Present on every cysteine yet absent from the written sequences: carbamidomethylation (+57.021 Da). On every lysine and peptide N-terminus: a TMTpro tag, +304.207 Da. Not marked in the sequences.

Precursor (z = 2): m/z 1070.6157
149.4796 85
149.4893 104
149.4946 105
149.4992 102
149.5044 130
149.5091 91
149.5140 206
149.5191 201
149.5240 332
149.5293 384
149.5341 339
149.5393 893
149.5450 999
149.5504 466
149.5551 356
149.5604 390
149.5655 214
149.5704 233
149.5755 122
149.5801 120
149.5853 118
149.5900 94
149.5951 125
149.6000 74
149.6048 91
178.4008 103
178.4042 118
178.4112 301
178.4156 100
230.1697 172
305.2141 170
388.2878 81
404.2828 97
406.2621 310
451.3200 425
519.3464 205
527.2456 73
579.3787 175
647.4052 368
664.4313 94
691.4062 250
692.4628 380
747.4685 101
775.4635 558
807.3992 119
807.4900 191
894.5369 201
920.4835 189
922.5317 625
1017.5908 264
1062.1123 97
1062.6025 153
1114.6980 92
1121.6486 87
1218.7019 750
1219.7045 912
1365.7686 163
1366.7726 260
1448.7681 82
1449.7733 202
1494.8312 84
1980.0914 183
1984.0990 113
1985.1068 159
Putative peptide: TLQQFPGGSIDLQK [almost certain]
PTMs: only the fixed ones; Calculated mass: 2139.2185 Da; Mass error: -0.8 ppm; Cleavages seen: 10 of 13; Protein: Ethylmalonyl-CoA decarboxylase (ECHDC1, Q9NTX5); Protein positions: 46-59; Observed mass: 2139.217 Da
Peak identities: 305.21: cleaved tag | 406.26: b(1) | 451.32: y(1) | 519.35: b(2) | 527.25: PGGSID internal | 579.38: y(2) | 647.41: b(3) | 692.46: y(3) | 747.47: a(4) | 775.46: b(4) | 807.49: y(4) | 894.54: a(5) | 922.53: b(5) | 1062.11: precursor-NH3++ | 1121.65: y(8) | 1218.70: y(9) | 1219.70: y(9) isotope | 1365.77: y(10) | 1366.77: y(10) isotope | 1448.77: b(11)

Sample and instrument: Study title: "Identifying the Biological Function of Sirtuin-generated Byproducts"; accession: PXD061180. This sample is of Homo sapiens origin. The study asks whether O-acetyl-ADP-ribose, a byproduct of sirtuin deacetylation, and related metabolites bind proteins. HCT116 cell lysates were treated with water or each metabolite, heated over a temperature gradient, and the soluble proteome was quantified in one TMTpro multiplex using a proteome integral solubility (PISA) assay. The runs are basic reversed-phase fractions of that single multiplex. Conditions of this sample: strain: HCT116; material: cell lysate; extract: soluble fraction after 48-58 °C heat gradient; multiplexed treatments: water control, O-acetyl-ADP-ribose, ADP-ribose, nicotinamide, NAD, AMP (1 mM each). Digestion enzyme: trypsin. Mass spectrometer: Orbitrap Fusion Lumos. Fragmentation method: HCD.